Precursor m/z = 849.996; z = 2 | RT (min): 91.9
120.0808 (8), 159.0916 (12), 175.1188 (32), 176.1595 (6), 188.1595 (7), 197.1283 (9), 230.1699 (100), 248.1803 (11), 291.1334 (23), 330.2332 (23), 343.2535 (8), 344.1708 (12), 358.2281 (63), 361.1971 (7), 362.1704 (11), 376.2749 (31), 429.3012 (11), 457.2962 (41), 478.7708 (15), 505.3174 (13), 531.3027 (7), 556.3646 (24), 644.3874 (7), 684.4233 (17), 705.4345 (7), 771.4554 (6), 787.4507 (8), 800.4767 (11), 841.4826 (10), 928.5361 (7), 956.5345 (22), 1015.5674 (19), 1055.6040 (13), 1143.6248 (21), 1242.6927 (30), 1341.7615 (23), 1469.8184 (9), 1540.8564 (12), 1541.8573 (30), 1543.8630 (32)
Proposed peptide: [TMT6plex]-QVVQSQGVLGLWR (prob. 99%)
Modifications: a TMT 6/10/11-plex tag on the N-terminus
Calculated mass: 1697.9780 Da
Matched intensity: 68%
Backbone bonds with an ion: 11 of 12
Precursor neutral mass: 1697.977 Da
Residues whose order the peaks leave open: G10-L11
Peak annotations: 230.1699 cleaved tag, 358.2281 b1, 457.2962 b2, 175.1188 y1, 1242.6927 y11, 556.3646 b3, 1341.7615 y12, 330.2332 a1, 956.5345 b7, 1143.6248 y10, 1015.5674 y9, 684.4233 b4, 1055.6040 b8, 344.1708 y2-NH3, 159.0916 immonium W, 429.3012 a2, 800.4767 y7, 841.4826 precursor-NH3^2, 644.3874 y5, 531.3027 y4, 928.5361 y8, 361.1971 y2, 771.4554 b5

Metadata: The sample comes from Drosophila melanogaster. Sample conditions: run type: fraction series; strain: w1118; material: thorax (skeletal muscle), male; mixed conditions: age 1 week and 8 weeks; fraction: 7. Protein cleavage by trypsin. The measurements used Orbitrap Fusion as the mass spectrometer and HCD for fragmentation.